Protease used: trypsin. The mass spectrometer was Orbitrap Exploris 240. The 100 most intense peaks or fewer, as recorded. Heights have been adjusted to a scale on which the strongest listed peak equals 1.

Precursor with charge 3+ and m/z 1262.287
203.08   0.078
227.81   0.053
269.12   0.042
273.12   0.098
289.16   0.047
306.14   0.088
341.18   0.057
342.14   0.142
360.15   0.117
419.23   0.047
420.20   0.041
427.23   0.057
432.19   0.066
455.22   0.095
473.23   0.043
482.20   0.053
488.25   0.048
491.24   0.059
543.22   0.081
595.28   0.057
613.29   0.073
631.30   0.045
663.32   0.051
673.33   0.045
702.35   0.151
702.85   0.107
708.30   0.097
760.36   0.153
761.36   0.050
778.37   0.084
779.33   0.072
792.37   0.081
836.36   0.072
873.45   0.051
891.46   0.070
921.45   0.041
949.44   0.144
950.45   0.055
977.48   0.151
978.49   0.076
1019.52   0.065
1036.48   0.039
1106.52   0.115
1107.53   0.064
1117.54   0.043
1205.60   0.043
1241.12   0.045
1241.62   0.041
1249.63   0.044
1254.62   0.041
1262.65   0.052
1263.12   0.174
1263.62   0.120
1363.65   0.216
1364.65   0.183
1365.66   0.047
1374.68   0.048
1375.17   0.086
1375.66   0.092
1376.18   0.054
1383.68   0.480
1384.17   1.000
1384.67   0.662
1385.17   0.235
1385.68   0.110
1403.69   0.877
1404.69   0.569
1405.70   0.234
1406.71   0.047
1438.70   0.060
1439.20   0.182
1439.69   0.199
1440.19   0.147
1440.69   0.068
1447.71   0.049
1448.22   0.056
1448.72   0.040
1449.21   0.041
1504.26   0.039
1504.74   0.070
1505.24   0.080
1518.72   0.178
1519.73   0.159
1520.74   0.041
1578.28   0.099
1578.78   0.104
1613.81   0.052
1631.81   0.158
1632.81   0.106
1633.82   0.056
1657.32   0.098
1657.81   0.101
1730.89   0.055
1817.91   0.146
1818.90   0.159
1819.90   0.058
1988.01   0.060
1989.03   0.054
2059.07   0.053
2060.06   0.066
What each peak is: 289.16 (y3) | 420.20 (y4) | 491.24 (y5) | 663.32 (y7) | 792.37 (y8) | 977.48 (y10) | 1106.52 (y11) | 1205.60 (y12) | 1403.69 (y14) | 702.35 (y14²⁺) | 1518.72 (y15) | 1631.81 (y16) | 1730.89 (y17) | 1817.91 (y18) | 1988.01 (y20) | 2059.07 (y21) | 1249.63 (y24²⁺) | 1383.68 (y27²⁺) | 1447.71 (y28²⁺) | 1504.26 (y29²⁺) | 273.12 (b3) | 360.15 (b4) | 473.23 (b5) | 631.30 (b7) | 778.37 (b8) | 891.46 (b9) | 1019.52 (b10) | 1613.81 (y16-H2O) | 1241.12 (y24-NH3²⁺) | 1374.68 (y27-H2O²⁺) | 1438.70 (y28-H2O²⁺) | 1439.20 (y28-NH3²⁺) | 342.14 (b4-H2O) | 455.22 (b5-H2O) | 613.29 (b7-H2O) | 760.36 (b8-H2O) | 873.45 (b9-H2O) | 203.08 (int AM) | 269.12 (int PGN) | 306.14 (int SAF) | 419.23 (int ISAF) | 432.19 (int PGNY) | 708.30 (int PGNYFE) | 702.85 (y14²⁺ isotope) | 761.36 (b8-H2O isotope) | 978.49 (y10 isotope) | 1107.53 (y11 isotope) | 1241.62 (y24-NH3²⁺ isotope) | 1384.17 (y27²⁺ isotope) | 1384.67 (y27²⁺ 2nd isotope) | 1385.17 (y27²⁺ 3rd isotope) | 1404.69 (y14 isotope) | 1405.70 (y14 2nd isotope) | 1406.71 (y14 3rd isotope) | 1439.69 (y28-NH3²⁺ isotope) | 1440.19 (y28-NH3²⁺ 2nd isotope) | 1440.69 (y28-NH3²⁺ 3rd isotope) | 1448.22 (y28²⁺ isotope) | 1448.72 (y28²⁺ 2nd isotope) | 1449.21 (y28²⁺ 3rd isotope) | 1519.73 (y15 isotope) | 1520.74 (y15 2nd isotope) | 1632.81 (y16 isotope) | 1633.82 (y16 2nd isotope) | 1818.90 (y18 isotope) | 1819.90 (y18 2nd isotope)
Likeliest peptide: SGQSISAFLQPGNYFEAGISVLDPTVEGKETAAMGGR (almost certain)
Modified residues: none
Elemental formula: C165H258N44O56S
Intensity explained: 76%
Bonds covered: 23 of 36
Observed mass: 3783.839 Da